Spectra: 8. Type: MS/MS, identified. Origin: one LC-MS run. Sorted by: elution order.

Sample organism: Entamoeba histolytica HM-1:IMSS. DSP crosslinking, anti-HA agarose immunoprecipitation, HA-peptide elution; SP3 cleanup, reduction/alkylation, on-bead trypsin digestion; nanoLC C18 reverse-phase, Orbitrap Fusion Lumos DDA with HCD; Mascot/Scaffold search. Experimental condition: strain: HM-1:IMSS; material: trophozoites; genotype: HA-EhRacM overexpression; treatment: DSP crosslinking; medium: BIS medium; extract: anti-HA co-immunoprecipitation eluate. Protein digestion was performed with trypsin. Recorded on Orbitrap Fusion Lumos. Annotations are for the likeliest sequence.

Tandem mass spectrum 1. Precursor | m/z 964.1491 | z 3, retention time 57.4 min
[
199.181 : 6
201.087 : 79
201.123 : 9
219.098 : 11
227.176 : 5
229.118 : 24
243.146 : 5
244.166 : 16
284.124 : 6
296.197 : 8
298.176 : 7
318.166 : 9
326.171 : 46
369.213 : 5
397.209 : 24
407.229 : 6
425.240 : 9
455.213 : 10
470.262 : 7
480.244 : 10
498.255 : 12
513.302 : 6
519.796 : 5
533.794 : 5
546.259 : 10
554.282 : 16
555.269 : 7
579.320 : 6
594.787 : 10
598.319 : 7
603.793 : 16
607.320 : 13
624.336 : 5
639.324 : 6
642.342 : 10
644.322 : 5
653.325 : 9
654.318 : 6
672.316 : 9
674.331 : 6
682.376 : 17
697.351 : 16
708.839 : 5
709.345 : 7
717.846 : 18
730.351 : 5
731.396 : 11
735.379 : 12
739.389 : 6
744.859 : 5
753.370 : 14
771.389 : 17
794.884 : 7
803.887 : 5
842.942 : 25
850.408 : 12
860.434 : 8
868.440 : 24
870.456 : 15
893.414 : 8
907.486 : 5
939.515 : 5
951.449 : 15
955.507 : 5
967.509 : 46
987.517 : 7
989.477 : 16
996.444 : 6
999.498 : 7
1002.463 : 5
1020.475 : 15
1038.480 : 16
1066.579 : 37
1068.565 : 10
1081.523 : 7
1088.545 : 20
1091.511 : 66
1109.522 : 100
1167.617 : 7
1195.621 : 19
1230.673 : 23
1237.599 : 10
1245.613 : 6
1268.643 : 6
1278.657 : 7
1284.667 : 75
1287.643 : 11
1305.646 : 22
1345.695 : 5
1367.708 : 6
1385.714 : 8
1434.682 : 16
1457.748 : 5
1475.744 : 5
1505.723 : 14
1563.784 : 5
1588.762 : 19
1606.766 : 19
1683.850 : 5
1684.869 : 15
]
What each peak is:
- y2 +EA, 219.098
- y3 +V, 318.166
- y7, 731.396
- y8 +E, 860.434
- y9 +E, 989.477
- y10 +V, 1088.545
- y12 +PV, 1284.667
- y13 +T, 1385.714
- y16 +VEA, 1684.869
- y16²⁺, 842.942
- b2 +LL, 227.176
- b4 +DQ, 470.262
- b5 +H, 607.320
- b6 +Q, 735.379
- b7 +D, 850.408
- b8 +T, 951.449
- b9 +S, 1038.480
- b10 +A, 1109.522
- b10²⁺, 555.269
- b11²⁺ +P, 603.793
- b12 +V, 1305.646
- b12²⁺, 653.325
- b13 +E, 1434.682
- b13²⁺, 717.846
- b14 +A, 1505.723
- b14²⁺, 753.370
- b15 +T, 1606.766
- b15²⁺, 803.887
- b23²⁺, 1237.599
- y2-H2O, 201.087
- y13-H2O, 1367.708
- b9-H2O, 1020.475
- b10-H2O, 1091.511
- b10-H2O²⁺, 546.259
- b11-H2O²⁺, 594.787
- b12-H2O, 1287.643
- b12-H2O²⁺, 644.322
- b13-H2O²⁺, 708.839
- b14-NH3²⁺, 744.859
- b15-H2O, 1588.762
- b15-H2O²⁺, 794.884
- a2, 199.181
- a10, 1081.523
- int LD-CO, 201.123
- int LD, 229.118
- int PVV, 296.197
- int TPV, 298.176
- int PVE, 326.171
- int ATPV, 369.213
- int APVE, 397.209
- int PVVE, 425.240
- int PVEAT, 498.255
- int PVVEE, 554.282
- int PVVEEK, 682.376
- b13-H2O²⁺ isotope, 709.345
Best hit: LLDQHQDTSAPVEATPVVEEKGEVVEA, probability 99%
Bond coverage: 20 of 26
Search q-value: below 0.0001
Source protein: Small ribosomal subunit protein eS1 (EHI_050280, C4LTQ5)

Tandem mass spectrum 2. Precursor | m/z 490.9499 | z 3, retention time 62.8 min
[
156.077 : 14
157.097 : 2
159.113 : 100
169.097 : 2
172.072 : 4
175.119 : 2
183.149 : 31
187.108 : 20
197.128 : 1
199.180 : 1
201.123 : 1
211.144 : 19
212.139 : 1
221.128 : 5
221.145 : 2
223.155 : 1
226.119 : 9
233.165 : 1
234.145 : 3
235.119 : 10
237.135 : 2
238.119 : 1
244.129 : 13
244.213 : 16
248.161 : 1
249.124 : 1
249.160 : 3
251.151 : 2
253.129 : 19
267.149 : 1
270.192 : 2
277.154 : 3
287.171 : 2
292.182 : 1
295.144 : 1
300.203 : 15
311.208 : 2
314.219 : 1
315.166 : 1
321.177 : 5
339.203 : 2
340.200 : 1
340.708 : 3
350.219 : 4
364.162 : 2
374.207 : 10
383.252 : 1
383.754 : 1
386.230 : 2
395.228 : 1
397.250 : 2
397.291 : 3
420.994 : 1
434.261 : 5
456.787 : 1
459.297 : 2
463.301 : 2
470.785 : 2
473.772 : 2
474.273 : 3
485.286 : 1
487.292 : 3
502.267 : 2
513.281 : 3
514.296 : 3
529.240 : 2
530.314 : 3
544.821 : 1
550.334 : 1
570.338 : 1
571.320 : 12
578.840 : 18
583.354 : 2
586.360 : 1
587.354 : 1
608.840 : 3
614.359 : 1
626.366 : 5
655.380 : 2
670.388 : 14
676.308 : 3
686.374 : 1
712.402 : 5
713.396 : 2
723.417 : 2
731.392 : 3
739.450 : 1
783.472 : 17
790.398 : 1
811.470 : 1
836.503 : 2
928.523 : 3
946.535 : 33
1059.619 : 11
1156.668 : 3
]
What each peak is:
- y2 +SK, 234.145
- y3 +S, 321.177
- y4 +L, 434.261
- y5 +H, 571.320
- y6 +V, 670.388
- y7 +I, 783.472
- y8 +Y, 946.535
- y8²⁺, 473.772
- y9 +L, 1059.619
- y9²⁺, 530.314
- y10 +P, 1156.668
- y10²⁺, 578.840
- y11²⁺ +A, 614.359
- b2 +SV, 187.108
- b3 +G, 244.129
- b4 +A, 315.166
- y8-H2O, 928.523
- b2-H2O, 169.097
- b3-H2O, 226.119
- a2, 159.113
- a4, 287.171
- int VG, 157.097
- int PL-CO, 183.149
- int LS, 201.123
- int PL, 211.144
- int HL-CO, 223.155
- int VH, 237.135
- int LY-CO, 249.160
- int HL, 251.151
- int LY, 277.154
- int GAPL, 339.203
- int IVH, 350.219
- int PLY, 374.207
- int IVHL, 463.301
- int PLYI, 487.292
- int YIVH, 513.281
- int PLYIV, 586.360
- int PLYIVH, 723.417
Best hit: SVGAPLYIVHLSSK, probability 99%
Bond coverage: 11 of 13
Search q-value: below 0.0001
Source protein: dihydropyrimidinase (EHI_024420, C4M0I4)
Likely co-fragmented peptide: GNVGFIFTK, 2+, precursor 491.77. Ions: b2 172.072, y2 248.161, y3 395.228, y5 655.380, y6 712.402, y7 811.470

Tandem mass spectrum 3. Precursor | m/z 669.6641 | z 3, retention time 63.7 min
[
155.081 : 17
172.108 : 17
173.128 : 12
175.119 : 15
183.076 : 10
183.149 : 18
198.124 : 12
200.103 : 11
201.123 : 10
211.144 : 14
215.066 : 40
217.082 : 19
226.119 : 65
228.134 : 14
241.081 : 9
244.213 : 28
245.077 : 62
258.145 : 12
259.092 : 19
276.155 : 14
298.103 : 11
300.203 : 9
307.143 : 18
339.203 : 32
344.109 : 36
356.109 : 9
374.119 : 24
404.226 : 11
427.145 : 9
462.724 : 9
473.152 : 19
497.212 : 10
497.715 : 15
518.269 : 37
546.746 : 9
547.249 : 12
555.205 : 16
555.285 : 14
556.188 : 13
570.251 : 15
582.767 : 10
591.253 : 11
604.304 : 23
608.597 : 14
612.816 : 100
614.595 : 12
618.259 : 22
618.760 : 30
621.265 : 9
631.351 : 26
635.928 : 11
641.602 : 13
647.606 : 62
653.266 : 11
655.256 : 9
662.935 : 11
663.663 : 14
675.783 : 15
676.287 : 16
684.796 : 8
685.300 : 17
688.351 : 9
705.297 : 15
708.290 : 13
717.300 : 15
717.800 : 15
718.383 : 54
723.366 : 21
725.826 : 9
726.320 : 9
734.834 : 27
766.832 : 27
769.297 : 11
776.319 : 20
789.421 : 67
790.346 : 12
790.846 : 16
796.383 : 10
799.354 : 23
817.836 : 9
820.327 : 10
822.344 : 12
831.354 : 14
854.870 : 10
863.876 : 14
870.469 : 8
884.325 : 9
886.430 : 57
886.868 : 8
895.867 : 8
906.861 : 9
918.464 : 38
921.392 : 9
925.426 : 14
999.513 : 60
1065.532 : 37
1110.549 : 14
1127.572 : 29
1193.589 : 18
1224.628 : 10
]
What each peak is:
- y1 +R, 175.119
- y3 +TQ, 404.226
- y4 +N, 518.269
- y5 +L, 631.351
- y6 +S, 718.383
- y7 +A, 789.421
- y8 +E, 918.464
- y9 +F, 1065.532
- y10 +Q, 1193.589
- b2 +QA, 200.103
- b2-NH3, 183.076
- b3-NH3, 298.103
- b4-NH3, 427.145
- b5-H2O, 555.205
- b5-NH3, 556.188
- b7-H2O, 796.383
- b8-NH3, 925.426
- b8-H2O²⁺, 462.724
- a2, 172.108
- p-H2O³⁺, 663.663
- int DEE-H2O, 356.109
- int DEE, 374.119
Best hit: QADEELKQFEASLNTQR, probability 99%
Bond coverage: 10 of 16
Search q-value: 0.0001
Source protein: Uncharacterized protein (EHI_039330, C4M8C5)
Likely co-fragmented peptide: IPQIYSNFVEK, 2+, precursor 669.36. Ions: b2 211.144, y2 276.155, b3 339.203, y6 723.366, y7 886.430, y8 999.513, y9 1127.572, y10 1224.628

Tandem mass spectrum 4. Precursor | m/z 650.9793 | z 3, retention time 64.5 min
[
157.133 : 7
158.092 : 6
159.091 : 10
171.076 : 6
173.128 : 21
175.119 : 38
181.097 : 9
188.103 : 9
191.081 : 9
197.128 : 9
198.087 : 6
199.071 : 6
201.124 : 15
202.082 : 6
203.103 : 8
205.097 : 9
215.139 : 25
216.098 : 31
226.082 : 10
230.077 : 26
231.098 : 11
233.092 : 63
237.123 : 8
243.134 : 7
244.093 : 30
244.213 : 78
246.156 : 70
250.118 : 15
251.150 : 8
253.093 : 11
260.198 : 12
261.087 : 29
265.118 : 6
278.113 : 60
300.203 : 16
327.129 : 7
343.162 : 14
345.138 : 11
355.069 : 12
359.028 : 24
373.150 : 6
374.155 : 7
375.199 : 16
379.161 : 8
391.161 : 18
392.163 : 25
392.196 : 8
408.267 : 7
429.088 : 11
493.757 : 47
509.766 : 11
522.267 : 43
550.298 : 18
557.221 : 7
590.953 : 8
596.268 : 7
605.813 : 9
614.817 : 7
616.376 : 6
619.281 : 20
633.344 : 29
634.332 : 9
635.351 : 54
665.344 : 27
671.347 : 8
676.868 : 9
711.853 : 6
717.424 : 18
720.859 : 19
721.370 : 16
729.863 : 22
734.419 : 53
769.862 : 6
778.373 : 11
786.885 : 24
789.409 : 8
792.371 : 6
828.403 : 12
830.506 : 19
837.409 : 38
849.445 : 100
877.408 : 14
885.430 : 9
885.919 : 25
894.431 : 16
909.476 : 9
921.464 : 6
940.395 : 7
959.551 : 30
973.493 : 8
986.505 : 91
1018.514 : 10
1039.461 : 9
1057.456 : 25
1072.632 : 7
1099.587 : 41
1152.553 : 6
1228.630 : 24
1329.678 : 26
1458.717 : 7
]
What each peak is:
- y1 +R, 175.119
- y2 +A, 246.156
- y3 +E, 375.199
- y3²⁺, 188.103
- y4 +F, 522.267
- y5 +L, 635.351
- y6 +V, 734.419
- y7 +D, 849.445
- y8 +H, 986.505
- y8²⁺, 493.757
- y9 +L, 1099.587
- y9²⁺, 550.298
- y10 +E, 1228.630
- y10²⁺, 614.817
- y11 +T, 1329.678
- y11²⁺, 665.344
- y12 +E, 1458.717
- y12²⁺, 729.863
- y13²⁺ +N, 786.885
- y14²⁺ +T, 837.409
- y15²⁺ +N, 894.431
- b2 +YN, 278.113
- b3 +T, 379.161
- y1-NH3, 158.092
- y10-H2O²⁺, 605.813
- y12-H2O²⁺, 720.859
- y13-NH3²⁺, 778.373
- y14-H2O²⁺, 828.403
- y15-H2O²⁺, 885.430
- y15-NH3²⁺, 885.919
- b2-NH3, 261.087
- a2, 250.118
- int NT-H2O, 198.087
- int ET-CO, 203.103
- int EL-CO, 215.139
- int NT, 216.098
- int NE-H2O, 226.082
- int ET, 231.098
- int EL, 243.134
- int NE, 244.093
- int LH, 251.150
- int HD, 253.093
- int TNE-H2O, 327.129
- int TNE, 345.138
Best hit: YNTNETELHDVLFEAR, probability 99%
Bond coverage: 15 of 15
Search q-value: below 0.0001
Source protein: Xaa-Pro dipeptidase (EHI_010070, C4M0S1)

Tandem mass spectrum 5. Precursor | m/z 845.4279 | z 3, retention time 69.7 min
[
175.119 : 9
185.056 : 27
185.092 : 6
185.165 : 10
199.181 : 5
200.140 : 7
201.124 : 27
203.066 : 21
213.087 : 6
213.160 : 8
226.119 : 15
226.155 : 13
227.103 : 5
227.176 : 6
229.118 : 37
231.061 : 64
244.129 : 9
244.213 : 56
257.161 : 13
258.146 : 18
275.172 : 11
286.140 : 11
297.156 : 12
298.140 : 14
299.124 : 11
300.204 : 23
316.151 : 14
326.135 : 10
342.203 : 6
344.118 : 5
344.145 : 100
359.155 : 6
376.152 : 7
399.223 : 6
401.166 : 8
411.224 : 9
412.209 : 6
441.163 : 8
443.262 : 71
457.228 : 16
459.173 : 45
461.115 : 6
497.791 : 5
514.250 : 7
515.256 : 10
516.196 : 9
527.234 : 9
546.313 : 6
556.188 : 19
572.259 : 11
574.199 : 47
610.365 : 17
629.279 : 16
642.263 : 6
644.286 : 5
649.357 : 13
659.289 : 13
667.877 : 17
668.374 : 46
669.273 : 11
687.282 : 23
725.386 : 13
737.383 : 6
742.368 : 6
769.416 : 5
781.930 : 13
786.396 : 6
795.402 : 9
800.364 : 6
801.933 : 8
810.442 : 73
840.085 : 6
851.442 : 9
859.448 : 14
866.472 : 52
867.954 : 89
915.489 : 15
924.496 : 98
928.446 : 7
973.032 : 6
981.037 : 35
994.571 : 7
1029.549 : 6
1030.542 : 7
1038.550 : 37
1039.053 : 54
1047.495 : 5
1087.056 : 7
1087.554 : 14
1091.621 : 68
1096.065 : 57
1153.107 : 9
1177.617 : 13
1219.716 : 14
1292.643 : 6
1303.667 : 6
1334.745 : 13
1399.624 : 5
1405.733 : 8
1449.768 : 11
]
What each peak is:
- y2 +QK, 275.172
- y4 +PA, 443.262
- y6 +PQ, 668.374
- y7 +T, 769.416
- y8 +P, 866.472
- y9 +K, 994.571
- y9²⁺, 497.791
- y10 +P, 1091.621
- y10²⁺, 546.313
- y11 +K, 1219.716
- y11²⁺, 610.365
- y12 +D, 1334.745
- y12²⁺, 667.877
- y13 +D, 1449.768
- y13²⁺, 725.386
- y14²⁺ +L, 781.930
- y15²⁺ +G, 810.442
- y16²⁺ +D, 867.954
- y17²⁺ +L, 924.496
- y18²⁺ +L, 981.037
- y19²⁺ +D, 1038.550
- y20²⁺ +D, 1096.065
- b2 +DD, 231.061
- b3 +L, 344.145
- b4 +D, 459.173
- b5 +D, 574.199
- b6 +L, 687.282
- b7 +L, 800.364
- y2-H2O, 257.161
- y2-NH3, 258.146
- y15-NH3²⁺, 801.933
- y16-NH3²⁺, 859.448
- y17-H2O²⁺, 915.489
- y19-H2O²⁺, 1029.549
- y20-H2O²⁺, 1087.056
- y20-NH3²⁺, 1087.554
- b3-H2O, 326.135
- b4-H2O, 441.163
- b5-H2O, 556.188
- b6-H2O, 669.273
- a2, 203.066
- a3, 316.151
- a6, 659.289
- int LL-CO, 199.181
- int DL-CO, 201.124
- int PQ, 226.119
- int KP, 226.155
- int LL, 227.176
- int DL, 229.118
- int DK, 244.129
- int LDG, 286.140
- int QPA, 297.156
- int DLL, 342.203
- int DDK, 359.155
- int LLDG, 399.223
- int DGLD, 401.166
- int LDDL, 457.228
- y19²⁺ isotope, 1039.053
Best hit: DDLDDLLDGLDDKPKPTPQPAQK, probability 99%
Bond coverage: 18 of 22
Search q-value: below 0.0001
Source protein: LIM zinc finger domain containing protein (EHI_022960, C4LUK9)

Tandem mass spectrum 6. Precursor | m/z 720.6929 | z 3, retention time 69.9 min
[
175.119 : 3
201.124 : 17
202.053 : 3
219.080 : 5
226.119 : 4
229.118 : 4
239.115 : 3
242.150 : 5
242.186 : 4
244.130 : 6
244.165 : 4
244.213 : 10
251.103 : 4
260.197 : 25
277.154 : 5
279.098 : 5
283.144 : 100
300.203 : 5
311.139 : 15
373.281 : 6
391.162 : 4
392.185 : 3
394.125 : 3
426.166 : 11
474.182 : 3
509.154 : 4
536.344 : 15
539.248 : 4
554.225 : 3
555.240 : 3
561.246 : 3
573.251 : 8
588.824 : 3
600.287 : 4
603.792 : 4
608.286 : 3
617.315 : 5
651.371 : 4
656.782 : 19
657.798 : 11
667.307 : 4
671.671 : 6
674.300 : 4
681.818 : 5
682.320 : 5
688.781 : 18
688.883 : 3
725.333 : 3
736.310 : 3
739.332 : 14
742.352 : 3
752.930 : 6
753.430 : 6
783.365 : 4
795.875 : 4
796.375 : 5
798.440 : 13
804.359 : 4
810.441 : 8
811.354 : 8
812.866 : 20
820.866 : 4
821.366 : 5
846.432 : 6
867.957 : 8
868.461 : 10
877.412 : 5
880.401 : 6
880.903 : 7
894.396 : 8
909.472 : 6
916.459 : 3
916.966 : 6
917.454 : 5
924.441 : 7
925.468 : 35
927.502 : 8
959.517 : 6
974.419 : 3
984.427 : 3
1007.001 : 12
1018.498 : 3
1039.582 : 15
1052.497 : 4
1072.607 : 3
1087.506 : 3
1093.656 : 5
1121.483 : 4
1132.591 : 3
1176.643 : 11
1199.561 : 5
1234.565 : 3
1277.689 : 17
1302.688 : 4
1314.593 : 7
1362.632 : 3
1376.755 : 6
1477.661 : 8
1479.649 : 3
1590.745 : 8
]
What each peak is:
- y2 +IK, 260.197
- y3 +L, 373.281
- y4 +Y, 536.344
- y5 +D, 651.371
- y6 +F, 798.440
- y8 +LQ, 1039.582
- y9 +H, 1176.643
- y9²⁺, 588.824
- y10 +T, 1277.689
- y11 +V, 1376.755
- y11²⁺, 688.883
- y12²⁺ +K, 752.930
- y13²⁺ +D, 810.441
- y14²⁺ +D, 867.957
- y15²⁺ +D, 925.468
- y15³⁺, 617.315
- y16²⁺ +Y, 1007.001
- y16³⁺, 671.671
- b2 +FY, 311.139
- b3 +D, 426.166
- b8, 984.427
- b9 +H, 1121.483
- b9²⁺, 561.246
- b10 +L, 1234.565
- b11 +Q, 1362.632
- b11²⁺, 681.818
- b13²⁺ +FD, 812.866
- b14²⁺ +Y, 894.396
- y2-H2O, 242.186
- y7-NH3, 909.472
- y15-H2O²⁺, 916.459
- b13-NH3²⁺, 804.359
- a2, 283.144
- int VT, 201.124
- int TH, 239.115
- int LQ, 242.150
- int DK, 244.130
- int YD-CO, 251.103
- int YL, 277.154
- int YD, 279.098
- int QFD, 391.162
- int DYL, 392.185
- int YDD, 394.125
- int DDDK, 474.182
- int YDDD, 509.154
- int FDYL, 539.248
- int QFDY, 554.225
- b11²⁺ isotope, 682.320
- y12²⁺ isotope, 753.430
- y14²⁺ isotope, 868.461
- y15-H2O²⁺ isotope, 916.966
Best hit: FYDDDKVTHLQFDYLIK, probability 99%
Bond coverage: 15 of 16
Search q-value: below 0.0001
Source protein: Rho GDP exchange inhibitor, putative (EHI_147570, C4M6L6)

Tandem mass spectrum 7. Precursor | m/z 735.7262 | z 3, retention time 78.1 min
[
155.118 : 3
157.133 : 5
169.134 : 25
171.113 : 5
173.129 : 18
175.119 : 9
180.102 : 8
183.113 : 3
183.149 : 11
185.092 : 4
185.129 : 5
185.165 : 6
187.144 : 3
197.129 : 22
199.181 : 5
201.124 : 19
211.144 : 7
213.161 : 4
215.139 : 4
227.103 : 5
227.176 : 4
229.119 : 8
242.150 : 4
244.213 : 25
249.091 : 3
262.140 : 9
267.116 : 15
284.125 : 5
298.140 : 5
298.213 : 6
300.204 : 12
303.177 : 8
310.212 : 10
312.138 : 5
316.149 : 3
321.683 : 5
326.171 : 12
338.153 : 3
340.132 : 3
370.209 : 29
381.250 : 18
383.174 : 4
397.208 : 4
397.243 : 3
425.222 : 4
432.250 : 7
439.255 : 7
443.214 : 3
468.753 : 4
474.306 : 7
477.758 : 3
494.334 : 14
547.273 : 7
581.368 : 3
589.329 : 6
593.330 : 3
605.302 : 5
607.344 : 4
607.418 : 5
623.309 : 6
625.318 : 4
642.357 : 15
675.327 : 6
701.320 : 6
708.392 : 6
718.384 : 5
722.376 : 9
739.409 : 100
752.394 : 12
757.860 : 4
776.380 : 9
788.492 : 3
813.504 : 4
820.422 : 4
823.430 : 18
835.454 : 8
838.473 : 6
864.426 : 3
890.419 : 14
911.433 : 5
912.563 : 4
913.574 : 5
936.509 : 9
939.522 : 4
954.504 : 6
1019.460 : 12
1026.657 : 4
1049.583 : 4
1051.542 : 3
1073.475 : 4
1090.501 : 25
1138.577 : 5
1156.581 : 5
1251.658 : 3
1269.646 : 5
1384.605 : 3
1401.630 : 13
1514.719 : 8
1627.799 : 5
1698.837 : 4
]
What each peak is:
- y1 +R, 175.119
- y2 +Q, 303.177
- y5 +PLE, 642.357
- y5²⁺, 321.683
- y6 +P, 739.409
- y6²⁺, 370.209
- y7 +V, 838.473
- y8 +T, 939.522
- y10 +GC[Carbamidomethyl], 1156.581
- y11 +L, 1269.646
- b2 +ID, 229.119
- b3 +P, 326.171
- b4 +L, 439.255
- b7 +PEG, 722.376
- b8 +I, 835.454
- b9 +T, 936.509
- b10 +L, 1049.583
- y10-H2O, 1138.577
- y11-H2O, 1251.658
- a2, 201.124
- int PEG, 284.125
- int LPEG, 397.208
- int PLPEGI, 607.344
Best hit: IDPLPEGITLGC[Carbamidomethyl]TVPPLEQR, probability 99%
Bond coverage: 13 of 19
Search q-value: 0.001
Source protein: 2-(3-amino-3-carboxypropyl)histidine synthase subunit 1 (EHI_199050, C4LWV1)

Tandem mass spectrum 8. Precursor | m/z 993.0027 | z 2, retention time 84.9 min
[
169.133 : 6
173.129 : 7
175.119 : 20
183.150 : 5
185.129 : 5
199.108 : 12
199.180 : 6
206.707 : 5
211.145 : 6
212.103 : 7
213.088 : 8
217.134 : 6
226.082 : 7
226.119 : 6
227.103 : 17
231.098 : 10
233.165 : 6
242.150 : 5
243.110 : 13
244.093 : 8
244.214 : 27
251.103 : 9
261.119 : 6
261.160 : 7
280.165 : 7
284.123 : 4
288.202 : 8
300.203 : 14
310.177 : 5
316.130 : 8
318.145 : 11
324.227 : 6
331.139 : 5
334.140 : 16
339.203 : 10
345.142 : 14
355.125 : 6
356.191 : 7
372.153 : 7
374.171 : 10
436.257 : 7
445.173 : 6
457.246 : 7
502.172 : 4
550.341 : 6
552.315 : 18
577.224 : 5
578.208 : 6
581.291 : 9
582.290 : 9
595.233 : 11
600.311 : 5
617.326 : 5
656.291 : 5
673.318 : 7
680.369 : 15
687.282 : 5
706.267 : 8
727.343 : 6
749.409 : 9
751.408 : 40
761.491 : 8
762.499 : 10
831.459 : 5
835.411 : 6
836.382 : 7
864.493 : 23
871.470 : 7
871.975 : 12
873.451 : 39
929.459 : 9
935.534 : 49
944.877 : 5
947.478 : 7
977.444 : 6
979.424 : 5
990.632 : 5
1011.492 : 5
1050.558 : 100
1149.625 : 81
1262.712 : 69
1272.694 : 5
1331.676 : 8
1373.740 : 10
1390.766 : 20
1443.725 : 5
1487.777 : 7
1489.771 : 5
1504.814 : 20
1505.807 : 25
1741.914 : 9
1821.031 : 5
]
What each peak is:
- y1 +R, 175.119
- y2 +L, 288.202
- y4 +TY, 552.315
- y5 +Q, 680.369
- y6 +A, 751.408
- y7 +L, 864.493
- y8 +A, 935.534
- y9 +D, 1050.558
- y10 +V, 1149.625
- y11 +L, 1262.712
- y12 +Q, 1390.766
- y13 +N, 1504.814
- b2 +YS, 251.103
- b5 +TEN, 595.233
- b7 +QL, 836.382
- y12-NH3, 1373.740
- y13-NH3, 1487.777
- b3-H2O, 334.140
- b5-H2O, 577.224
- b5-NH3, 578.208
- b6-NH3, 706.267
- int AL, 185.129
- int TE-H2O, 213.088
- int EN-H2O, 226.082
- int TE, 231.098
- int QL, 242.150
- int NQ, 243.110
- int EN, 244.093
- int TEN, 345.142
- int NQL, 356.191
- int ENQ, 372.153
- y13 isotope, 1505.807
Best hit: YSTENQLVDALAQTYLR, probability 99%
Bond coverage: 13 of 16
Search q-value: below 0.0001
Source protein: E3 ubiquitin-protein ligase (EHI_030770, C4M1E6)